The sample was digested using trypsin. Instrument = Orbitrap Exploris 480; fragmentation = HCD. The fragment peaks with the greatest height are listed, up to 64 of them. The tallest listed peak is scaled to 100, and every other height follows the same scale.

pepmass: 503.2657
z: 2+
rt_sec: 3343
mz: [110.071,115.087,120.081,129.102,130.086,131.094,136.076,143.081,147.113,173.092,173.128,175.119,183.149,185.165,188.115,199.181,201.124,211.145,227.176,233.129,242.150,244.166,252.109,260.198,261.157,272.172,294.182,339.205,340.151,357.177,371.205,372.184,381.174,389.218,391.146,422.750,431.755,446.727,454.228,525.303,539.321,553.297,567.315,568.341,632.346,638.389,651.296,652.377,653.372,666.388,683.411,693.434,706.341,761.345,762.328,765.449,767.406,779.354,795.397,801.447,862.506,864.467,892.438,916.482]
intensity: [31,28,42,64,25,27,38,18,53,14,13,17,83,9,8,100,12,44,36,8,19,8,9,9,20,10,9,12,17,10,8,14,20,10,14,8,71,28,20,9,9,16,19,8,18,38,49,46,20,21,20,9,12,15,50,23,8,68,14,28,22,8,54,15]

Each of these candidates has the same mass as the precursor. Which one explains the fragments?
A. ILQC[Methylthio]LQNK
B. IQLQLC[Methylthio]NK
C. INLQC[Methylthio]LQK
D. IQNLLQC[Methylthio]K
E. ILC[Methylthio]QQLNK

Answer: A
Matching b and y ions: 8 for A, 6 for B, 3 for C, 4 for D and 6 for E.

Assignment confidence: 99%
Peaks accounted for: y1-18 at 129.102 | y1-17 at 130.086 | y1 at 147.113 | a2 at 199.181 | b2 at 227.176 | y2 at 261.157 | y3-18 at 371.205 | y3-17 at 372.184 | y3 at 389.218 | LQC[Methylthio] internal at 391.146 | y7^2 at 446.727 | y5 at 651.296 | y6-17 at 762.328 | y6 at 779.354 | y7 at 892.438